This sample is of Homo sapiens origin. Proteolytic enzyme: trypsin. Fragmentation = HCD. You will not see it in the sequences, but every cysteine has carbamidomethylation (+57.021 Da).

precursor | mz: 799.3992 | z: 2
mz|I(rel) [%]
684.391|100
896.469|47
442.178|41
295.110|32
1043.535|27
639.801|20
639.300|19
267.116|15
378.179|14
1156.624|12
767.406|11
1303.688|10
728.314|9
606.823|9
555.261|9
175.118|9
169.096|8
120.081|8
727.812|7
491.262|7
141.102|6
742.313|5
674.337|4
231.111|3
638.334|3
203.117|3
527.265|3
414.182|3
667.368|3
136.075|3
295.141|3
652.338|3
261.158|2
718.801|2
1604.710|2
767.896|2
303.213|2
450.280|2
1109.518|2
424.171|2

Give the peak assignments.
  175.118 y1 +R
  303.213 y2 +K
  450.280 y3 +F
  684.391 y5 +PH
  896.469 y7 +PD
  1043.535 y8 +F
  1156.624 y9 +L
  1303.688 y10 +F
  295.110 b2 +M[Oxidation]F
  442.178 b3 +F
  555.261 b4 +L
  667.368 y5-NH3
  231.111 b2-CH4SO
  378.179 b3-CH4SO
  424.171 b3-H2O
  491.262 b4-CH4SO
  638.334 b5-CH4SO
  267.116 a2
  414.182 a3
  527.265 a4
  261.158 internal FL
  295.141 internal FF
  120.081 imm. F

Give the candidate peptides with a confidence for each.
M[Oxidation]FFLFPDPHFKR (99%)